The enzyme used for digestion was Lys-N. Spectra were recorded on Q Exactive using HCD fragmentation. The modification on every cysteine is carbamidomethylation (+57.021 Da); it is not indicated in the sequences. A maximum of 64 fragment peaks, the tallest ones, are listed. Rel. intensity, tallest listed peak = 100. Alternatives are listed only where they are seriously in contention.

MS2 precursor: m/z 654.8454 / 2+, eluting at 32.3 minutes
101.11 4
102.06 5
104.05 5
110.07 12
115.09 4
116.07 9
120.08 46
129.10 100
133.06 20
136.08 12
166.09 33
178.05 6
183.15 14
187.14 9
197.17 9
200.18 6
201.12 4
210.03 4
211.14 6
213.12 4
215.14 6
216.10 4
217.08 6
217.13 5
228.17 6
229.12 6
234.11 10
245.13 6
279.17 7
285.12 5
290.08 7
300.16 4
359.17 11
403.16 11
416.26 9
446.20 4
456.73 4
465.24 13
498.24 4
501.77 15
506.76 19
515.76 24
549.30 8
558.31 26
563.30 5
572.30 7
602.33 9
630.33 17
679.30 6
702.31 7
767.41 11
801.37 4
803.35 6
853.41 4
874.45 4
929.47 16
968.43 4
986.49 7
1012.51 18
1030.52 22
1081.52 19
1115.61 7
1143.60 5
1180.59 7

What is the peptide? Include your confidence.
KVIDRDSDTIF, 99%

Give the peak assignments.
a1 at 101.11, F immonium at 120.08, y1 at 166.09, a2 at 200.18, b2-NH3 at 211.14, b2 at 228.17, y2 at 279.17, b8-NH3²⁺ at 456.73, b8²⁺ at 465.24, b9-H2O²⁺ at 506.76, b9²⁺ at 515.76, b10-H2O²⁺ at 563.30, b10²⁺ at 572.30, y7 at 853.41, b8 at 929.47, y8 at 968.43, b9-H2O at 1012.51, b9 at 1030.52, y9 at 1081.52, a10 at 1115.61, b10 at 1143.60, y10 at 1180.59